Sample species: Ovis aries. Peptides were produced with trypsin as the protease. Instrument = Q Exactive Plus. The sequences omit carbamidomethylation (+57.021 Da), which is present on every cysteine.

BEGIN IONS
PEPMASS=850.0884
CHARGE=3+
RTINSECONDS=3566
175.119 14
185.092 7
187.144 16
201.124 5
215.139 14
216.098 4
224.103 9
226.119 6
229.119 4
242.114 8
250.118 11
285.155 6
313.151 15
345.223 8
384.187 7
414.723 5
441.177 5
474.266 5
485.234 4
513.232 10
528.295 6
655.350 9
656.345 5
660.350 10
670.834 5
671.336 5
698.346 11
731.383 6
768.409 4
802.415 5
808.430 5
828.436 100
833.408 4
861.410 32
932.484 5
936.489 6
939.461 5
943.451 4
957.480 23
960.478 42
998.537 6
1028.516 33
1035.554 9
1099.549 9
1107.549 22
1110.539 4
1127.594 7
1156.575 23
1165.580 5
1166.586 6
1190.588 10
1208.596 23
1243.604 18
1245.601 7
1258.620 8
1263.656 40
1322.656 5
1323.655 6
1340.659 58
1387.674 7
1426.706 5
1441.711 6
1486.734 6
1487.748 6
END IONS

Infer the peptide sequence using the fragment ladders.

Converting the precursor at m/z 850.0884 (3+) to neutral mass gives 2547.243 Da.

Beginning at water plus a proton (19.018), read the y ions from the C-terminus:
y1 175.119: +156.101 = R
y3 345.223: +170.104 = a mass that would fit A + V, or G + L/I
y4 474.266: +129.043 = E
y5 660.350: +186.084 = W
y6 731.383: +71.033 = A
y7 828.436: +97.053 = P
y8 957.480: +129.044 = E
y9 1028.516: +71.036 = A
y10 1099.549: +71.033 = A
y11 1156.575: +57.026 = G
y12 1243.604: +87.029 = S
y13 1340.659: +97.055 = P
y14 1441.711: +101.052 = T
The last y ion falls 1106.54 short of MH+, which corresponds to a stretch of undetermined residues

Start at 1.007 (a proton) and follow the b series from the N-terminus:
b? 698.346: +697.339 = a stretch of undetermined residues
b? 861.410: +163.064 = Y
b? 960.478: +99.068 = V
b? 1107.549: +147.071 = F
b? 1208.596: +101.047 = T

Together the steps give [697.339]YVFTPSGAAEPAWE[170.104]R, with each open stretch written as its mass.

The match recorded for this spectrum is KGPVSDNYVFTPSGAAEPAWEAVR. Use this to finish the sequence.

697.339 Da is KGPVSDN, whose residues add up to 697.340.
170.104 Da is AV, whose residues add up to 170.106.
The peptide's calculated mass is 2547.239 Da.

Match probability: 99%
Fragment assignments:
* 175.12 = y1
* 185.09 = int PS
* 216.10 = int SGA
* 224.10 = int PSG-H2O
* 242.11 = int PSG
* 313.15 = int PSGA
* 345.22 = y3
* 384.19 = int PSGAA
* 414.72 = y7(2+)
* 474.27 = y4
* 513.23 = int PVSDN
* 660.35 = y5
* 670.83 = y13(2+)
* 671.34 = y13(2+) iso1
* 698.35 = b7
* 731.38 = y6
* 828.44 = y7
* 861.41 = b8
* 932.48 = a9
* 939.46 = y8-H2O
* 943.45 = b9-NH3
* 957.48 = y8
* 960.48 = b9
* 1028.52 = y9
* 1099.55 = y10
* 1107.55 = b10
* 1156.58 = y11
* 1190.59 = b11-H2O
* 1208.60 = b11
* 1243.60 = y12
* 1322.66 = y13-H2O
* 1323.66 = y13-H2O iso1
* 1340.66 = y13
* 1441.71 = y14